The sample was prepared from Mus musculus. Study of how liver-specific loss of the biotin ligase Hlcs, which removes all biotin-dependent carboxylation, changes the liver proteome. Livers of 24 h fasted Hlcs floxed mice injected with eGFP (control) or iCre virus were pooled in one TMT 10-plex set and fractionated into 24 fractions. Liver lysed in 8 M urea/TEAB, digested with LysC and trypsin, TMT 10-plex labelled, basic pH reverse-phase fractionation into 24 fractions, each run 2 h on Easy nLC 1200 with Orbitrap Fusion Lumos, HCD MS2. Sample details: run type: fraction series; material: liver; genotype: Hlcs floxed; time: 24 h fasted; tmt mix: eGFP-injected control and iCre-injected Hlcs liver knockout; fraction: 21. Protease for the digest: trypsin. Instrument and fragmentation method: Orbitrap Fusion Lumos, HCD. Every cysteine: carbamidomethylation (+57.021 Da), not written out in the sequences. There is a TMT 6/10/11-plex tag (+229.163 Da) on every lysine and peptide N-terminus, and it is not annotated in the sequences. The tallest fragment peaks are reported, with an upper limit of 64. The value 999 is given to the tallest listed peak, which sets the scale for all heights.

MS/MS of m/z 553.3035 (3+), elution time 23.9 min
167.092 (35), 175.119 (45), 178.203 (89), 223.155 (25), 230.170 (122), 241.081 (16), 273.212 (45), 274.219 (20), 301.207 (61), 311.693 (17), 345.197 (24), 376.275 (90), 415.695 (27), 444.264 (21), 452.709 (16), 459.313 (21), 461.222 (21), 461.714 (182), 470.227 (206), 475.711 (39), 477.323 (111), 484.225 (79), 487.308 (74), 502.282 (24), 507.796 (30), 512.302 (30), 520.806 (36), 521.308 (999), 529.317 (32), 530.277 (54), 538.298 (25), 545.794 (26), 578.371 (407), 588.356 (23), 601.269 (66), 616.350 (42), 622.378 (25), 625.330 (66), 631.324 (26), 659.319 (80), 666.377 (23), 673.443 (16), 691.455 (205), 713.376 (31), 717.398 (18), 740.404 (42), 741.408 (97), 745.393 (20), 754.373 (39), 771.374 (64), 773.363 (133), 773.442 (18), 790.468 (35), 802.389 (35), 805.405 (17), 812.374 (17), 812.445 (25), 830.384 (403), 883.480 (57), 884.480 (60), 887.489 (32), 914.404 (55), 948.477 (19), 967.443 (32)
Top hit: DGQENGHITTK [firm, 99%]
PTMs: only the fixed ones
Calculated monoisotopic mass: 1656.8837 Da
Intensity explained: 39%
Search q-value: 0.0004
From protein: Cation-independent mannose-6-phosphate receptor (Igf2r, Q07113)
Position in protein: 2374-2384
Species: Mus musculus
Order not shown by the fragments: G2-Q3
Fragment assignments: 578.371 y(3) | 830.384 b(6) | 691.455 y(4) | 773.363 b(5) | 230.170 cleaved tag | 477.323 y(2) | 376.275 y(1) | 659.319 b(4) | 484.225 b(7)++ | 530.277 b(3) | 475.711 b(7)-NH3++ | 802.389 a(6) | 967.443 b(7) | 631.324 a(4) | 502.282 a(3) | 345.197 b(1) | 459.313 y(2)-H2O | 812.374 b(6)-H2O | 673.443 y(4)-H2O